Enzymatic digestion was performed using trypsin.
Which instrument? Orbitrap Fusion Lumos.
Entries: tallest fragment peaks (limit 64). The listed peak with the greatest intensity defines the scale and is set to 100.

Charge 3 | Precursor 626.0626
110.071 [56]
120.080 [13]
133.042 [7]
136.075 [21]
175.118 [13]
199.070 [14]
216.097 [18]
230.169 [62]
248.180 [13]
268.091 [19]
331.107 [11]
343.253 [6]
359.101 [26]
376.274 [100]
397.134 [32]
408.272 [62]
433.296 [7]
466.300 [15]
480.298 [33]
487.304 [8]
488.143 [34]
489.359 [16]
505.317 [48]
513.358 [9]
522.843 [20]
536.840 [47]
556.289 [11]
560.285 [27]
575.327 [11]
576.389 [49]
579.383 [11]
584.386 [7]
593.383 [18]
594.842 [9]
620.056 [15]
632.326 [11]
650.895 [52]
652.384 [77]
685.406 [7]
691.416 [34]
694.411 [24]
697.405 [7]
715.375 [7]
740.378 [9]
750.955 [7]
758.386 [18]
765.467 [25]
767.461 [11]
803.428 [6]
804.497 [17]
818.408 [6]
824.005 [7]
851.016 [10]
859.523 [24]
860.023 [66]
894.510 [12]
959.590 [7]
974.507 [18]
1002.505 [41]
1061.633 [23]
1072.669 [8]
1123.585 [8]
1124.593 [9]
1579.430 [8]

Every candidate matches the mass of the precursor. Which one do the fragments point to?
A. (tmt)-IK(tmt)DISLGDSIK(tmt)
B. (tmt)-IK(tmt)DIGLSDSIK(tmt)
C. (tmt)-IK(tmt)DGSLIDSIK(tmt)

Option: C; peptide: (tmt)-IK(tmt)DGSLIDSIK(tmt).

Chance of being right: 99%
Peak annotations: cleaved tag at 230.17 | b1 at 343.25 | y1 at 376.27 | b3 2+ at 408.27 | b5 2+ at 480.30 | y2 at 489.36 | b6 2+ at 536.84 | y3 at 576.39 | b7 2+ at 593.38 | prec-H2O 3+ at 620.06 | b8 2+ at 650.90 | b9-H2O 2+ at 685.41 | y4 at 691.42 | b9 2+ at 694.41 | b10 2+ at 750.96 | y10 2+ at 767.46 | y5 at 804.50 | b5 at 959.59 | y8 at 1061.63 | b6 at 1072.67